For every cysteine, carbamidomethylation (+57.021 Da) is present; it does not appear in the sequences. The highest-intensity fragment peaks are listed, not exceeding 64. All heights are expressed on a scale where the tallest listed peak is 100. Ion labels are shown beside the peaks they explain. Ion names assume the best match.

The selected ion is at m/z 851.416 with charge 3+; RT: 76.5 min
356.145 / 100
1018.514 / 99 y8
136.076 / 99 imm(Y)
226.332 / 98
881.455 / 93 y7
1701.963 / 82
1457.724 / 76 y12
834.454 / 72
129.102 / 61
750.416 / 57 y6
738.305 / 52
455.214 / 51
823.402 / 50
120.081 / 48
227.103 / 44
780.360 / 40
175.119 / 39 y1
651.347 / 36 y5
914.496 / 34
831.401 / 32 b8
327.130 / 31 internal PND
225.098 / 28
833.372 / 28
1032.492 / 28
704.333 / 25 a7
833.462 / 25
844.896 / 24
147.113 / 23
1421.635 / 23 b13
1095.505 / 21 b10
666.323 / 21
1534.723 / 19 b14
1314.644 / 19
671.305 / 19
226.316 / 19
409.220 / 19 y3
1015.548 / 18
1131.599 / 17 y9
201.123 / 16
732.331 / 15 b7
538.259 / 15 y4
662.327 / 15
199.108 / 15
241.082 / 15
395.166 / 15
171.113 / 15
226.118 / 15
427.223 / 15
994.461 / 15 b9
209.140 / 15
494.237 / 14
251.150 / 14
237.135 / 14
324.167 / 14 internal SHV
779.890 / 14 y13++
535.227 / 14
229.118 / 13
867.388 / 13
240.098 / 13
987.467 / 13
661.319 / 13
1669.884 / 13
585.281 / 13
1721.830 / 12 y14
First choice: GSYSLSHVYTPNDIHMVLEYAR
How sure: 99%
PTMs: none
Molecular formula: C114H170N30O35S
Calculated monoisotopic mass: 2551.2166 Da
Bonds covered: 12 of 21
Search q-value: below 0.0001
Neutral mass: 2551.226 Da
Residues the ladder does not order: G1-H7, P11-D13, Y20-A21

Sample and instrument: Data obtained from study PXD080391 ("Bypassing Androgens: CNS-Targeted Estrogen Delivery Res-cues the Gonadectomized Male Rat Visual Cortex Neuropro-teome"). Source species: Rattus norvegicus. Conditions of this sample: strain: Brown Norway; material: visual cortex. The digesting enzyme was trypsin. The instrument in this experiment was Orbitrap Exploris 480.